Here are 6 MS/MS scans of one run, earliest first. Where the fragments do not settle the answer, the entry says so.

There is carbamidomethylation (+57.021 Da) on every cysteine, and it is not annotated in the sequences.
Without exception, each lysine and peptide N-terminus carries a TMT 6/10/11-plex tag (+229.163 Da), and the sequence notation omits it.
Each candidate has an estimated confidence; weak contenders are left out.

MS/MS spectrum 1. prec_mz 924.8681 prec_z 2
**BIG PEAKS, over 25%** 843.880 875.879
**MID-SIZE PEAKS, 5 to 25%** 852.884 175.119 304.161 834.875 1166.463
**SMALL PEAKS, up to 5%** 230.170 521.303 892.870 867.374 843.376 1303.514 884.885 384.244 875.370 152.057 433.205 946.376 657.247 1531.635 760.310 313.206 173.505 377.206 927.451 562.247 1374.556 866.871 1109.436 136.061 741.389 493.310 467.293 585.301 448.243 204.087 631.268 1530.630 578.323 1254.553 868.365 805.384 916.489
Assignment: M[Oxidation]AHGYGEES[Phospho]EEER
Assignment confidence: 99%
Also possible: none in contention
Molecular formula: C69[13C]4H111N19[15N]O32PS; Monoisotopic mass: 1847.7236 Da; Error: -1.1 ppm; Source protein: Secretogranin-1 (CHGB, P05060); Position in protein: 397-409; Precursor neutral mass: 1847.722 Da
Ions assigned:
175.119,y1
230.170,intact tag
304.161,y2
377.206,b1
384.244,b2-CH4SO
433.205,y3
448.243,b2
521.303,b3-CH4SO
562.247,y4
578.323,b4-CH4SO
585.301,b3
631.268,y5-H3PO4
741.389,b5-CH4SO
760.310,y6-H3PO4
805.384,b5
875.879,precursor-H3PO4²⁺
892.870,precursor-CH4SO²⁺
927.451,b7-CH4SO
946.376,y8-H3PO4
1109.436,y9-H3PO4
1166.463,y10-H3PO4
1303.514,y11-H3PO4
1374.556,y12-H3PO4

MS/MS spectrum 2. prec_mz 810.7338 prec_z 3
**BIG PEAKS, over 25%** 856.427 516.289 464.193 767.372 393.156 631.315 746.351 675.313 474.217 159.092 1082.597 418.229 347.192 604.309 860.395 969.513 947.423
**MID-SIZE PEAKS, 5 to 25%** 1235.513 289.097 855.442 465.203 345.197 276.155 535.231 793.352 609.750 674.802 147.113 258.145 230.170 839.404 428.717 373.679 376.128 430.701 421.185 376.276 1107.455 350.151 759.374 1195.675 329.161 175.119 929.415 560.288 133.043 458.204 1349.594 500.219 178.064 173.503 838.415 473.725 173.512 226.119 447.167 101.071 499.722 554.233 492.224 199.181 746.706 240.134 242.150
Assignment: unidentified
Precursor neutral mass: 2429.180 Da

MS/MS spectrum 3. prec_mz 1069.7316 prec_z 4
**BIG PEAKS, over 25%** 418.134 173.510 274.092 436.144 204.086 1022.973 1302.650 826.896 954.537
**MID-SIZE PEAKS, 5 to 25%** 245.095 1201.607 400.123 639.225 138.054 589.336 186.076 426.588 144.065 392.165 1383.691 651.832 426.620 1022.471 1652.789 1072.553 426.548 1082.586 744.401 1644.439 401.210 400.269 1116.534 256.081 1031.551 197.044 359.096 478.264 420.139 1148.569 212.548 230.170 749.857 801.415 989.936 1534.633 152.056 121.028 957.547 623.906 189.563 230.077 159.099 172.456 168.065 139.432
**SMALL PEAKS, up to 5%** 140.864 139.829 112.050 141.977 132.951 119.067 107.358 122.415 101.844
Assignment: unknown
Precursor neutral mass: 4274.897 Da

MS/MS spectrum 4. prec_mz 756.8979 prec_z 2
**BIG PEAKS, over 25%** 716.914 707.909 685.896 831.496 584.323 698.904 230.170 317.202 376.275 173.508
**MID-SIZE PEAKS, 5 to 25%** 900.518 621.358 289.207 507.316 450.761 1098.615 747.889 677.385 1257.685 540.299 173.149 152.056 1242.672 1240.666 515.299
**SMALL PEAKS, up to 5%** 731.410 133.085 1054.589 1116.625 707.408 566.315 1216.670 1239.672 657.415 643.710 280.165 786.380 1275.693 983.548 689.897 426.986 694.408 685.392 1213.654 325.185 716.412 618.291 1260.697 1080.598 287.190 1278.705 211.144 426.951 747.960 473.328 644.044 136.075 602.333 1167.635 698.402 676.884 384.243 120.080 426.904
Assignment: SPTS[Phospho]PLNMK
Assignment confidence: 85%
Also possible: none in contention
Molecular formula: C57[13C]8H112N13[15N]2O21PS; Monoisotopic mass: 1511.7825 Da; Error: -0.8 ppm; Source protein: SWI/SNF-related matrix-associated actin-dependent regulator of chromatin subfamily A member 1 (SMARCA1, P28370); Position in protein: 116-124; Precursor neutral mass: 1511.781 Da
Ions assigned:
211.144,int PL
230.170,intact tag
289.207,a1
317.202,b1
325.185,int PLN
376.275,y1
450.761,y6-H3PO4²⁺
507.316,y2
515.299,b3
584.323,b4-H3PO4
621.358,y3
707.909,precursor-H3PO4²⁺
747.889,precursor-H2O²⁺
831.496,y5
900.518,y6-H3PO4
1098.615,y8-H3PO4

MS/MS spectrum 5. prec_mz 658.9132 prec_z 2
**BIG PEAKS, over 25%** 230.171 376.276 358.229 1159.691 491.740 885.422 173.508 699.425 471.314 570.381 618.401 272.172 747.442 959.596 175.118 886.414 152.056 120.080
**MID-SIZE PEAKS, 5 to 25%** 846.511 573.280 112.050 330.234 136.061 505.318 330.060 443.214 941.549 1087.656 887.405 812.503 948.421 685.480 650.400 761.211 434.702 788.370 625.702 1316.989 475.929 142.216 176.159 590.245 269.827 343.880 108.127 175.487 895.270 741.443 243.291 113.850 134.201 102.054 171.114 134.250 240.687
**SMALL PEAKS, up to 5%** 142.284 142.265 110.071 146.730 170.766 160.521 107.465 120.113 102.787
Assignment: QLVEIEK
Assignment confidence: 85%
Also possible: none in contention
Molecular formula: C54[13C]8H107N11[15N]2O17; Monoisotopic mass: 1315.8117 Da; Error: +0.1 ppm; Precursor neutral mass: 1315.812 Da
Ions assigned:
102.054,E immonium
230.171,intact tag
330.234,a1
358.229,b1
376.276,y1
471.314,b2
505.318,y2
570.381,b3
618.401,y3
650.400,precursor-NH3²⁺
699.425,b4
747.442,y4
812.503,b5
846.511,y5
941.549,b6
959.596,y6

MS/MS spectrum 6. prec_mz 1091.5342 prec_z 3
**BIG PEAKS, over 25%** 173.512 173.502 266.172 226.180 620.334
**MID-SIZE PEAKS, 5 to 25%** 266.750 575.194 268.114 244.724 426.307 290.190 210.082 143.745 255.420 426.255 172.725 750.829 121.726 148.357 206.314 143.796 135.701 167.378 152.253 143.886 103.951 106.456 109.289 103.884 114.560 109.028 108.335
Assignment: unknown
Precursor neutral mass: 3271.581 Da

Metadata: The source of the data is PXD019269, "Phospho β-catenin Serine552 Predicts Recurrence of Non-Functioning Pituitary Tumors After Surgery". The sample was prepared from Homo sapiens. SDS lysis of frozen tumour tissue, pooling per subgroup, trypsin digestion, TMT 4-plex labelling, basic pH RP fractionation into 12 fractions, TiO2 phosphopeptide enrichment; nanoLC-MS/MS on Orbitrap Fusion/Velos, HCD, data-dependent. Digestion: trypsin. Fragmentation | HCD.